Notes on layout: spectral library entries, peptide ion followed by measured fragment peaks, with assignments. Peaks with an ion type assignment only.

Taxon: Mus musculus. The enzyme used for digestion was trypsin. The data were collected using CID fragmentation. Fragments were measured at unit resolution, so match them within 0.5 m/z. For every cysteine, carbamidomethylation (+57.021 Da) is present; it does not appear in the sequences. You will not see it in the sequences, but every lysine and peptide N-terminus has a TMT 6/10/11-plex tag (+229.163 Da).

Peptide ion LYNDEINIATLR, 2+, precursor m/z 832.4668
m/z:315.12; relInt:107; label:a1
m/z:343.15; relInt:342; label:b1
m/z:506.27; relInt:125; label:b2
m/z:603.33; relInt:133; label:b3-17
m/z:735.20; relInt:1000; label:b4
m/z:800.30; relInt:410; label:y7
m/z:864.12; relInt:190; label:b5
m/z:929.32; relInt:611; label:y8
m/z:1091.26; relInt:155; label:b7
m/z:1158.43; relInt:153; label:y10
m/z:1275.41; relInt:117; label:b9
m/z:1321.46; relInt:119; label:y11
m/z:1472.76; relInt:114; label:b11-17
Estimated probability: 95%